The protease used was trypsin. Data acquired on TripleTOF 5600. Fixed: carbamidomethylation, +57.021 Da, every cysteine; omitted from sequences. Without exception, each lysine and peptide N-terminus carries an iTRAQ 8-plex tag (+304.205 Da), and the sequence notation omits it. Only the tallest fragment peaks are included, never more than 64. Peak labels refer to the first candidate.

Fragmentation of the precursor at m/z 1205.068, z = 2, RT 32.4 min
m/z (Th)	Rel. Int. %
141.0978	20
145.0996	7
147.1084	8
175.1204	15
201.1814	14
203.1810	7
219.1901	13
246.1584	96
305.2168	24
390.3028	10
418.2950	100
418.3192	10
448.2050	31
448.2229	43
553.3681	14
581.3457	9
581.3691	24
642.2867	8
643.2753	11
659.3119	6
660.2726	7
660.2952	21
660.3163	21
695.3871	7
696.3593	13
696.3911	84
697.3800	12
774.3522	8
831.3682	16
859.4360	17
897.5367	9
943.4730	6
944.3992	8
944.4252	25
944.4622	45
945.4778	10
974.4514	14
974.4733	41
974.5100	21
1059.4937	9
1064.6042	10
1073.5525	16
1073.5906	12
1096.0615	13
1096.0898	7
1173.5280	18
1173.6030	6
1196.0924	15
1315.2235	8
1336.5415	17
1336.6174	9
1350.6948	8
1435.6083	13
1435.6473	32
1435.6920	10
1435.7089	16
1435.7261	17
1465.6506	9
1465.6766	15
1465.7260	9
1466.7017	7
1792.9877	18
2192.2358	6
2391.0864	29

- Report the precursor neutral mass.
  Neutral mass = 2 × (m/z − 1.00728) = 2408.121 Da.

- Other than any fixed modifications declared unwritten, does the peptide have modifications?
  Yes, the peptide is modified: deamidation on N16.

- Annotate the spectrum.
  175.1204: y1+ +R; 246.1584: y2+ +A; 448.2229: y4+ +SN(deam); 660.2952: y6+ +PD; 774.3522: y7+ +N; 831.3682: y8+ +G; 944.4252: y9+ +L; 1059.4937: y10+ +D; 1173.5280: y11+ +N; 1435.6473: y13+ +VY; 418.2950: b1+ +I; 581.3691: b2+ +Y; 696.3911: b3+ +D; 859.4360: b4+ +Y; 974.4733: b5+ +D; 1073.5525: b6+ +V; 1465.6766: b9+ +YND; 642.2867: y6-H2O+; 643.2753: y6-NH3+; 660.2726: y12-NH3++; 390.3028: a1+; 553.3681: a2+; 305.2168: intact tag

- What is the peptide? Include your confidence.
  IYDYDVYNDLGNPDSN(deam)AR, probability 99%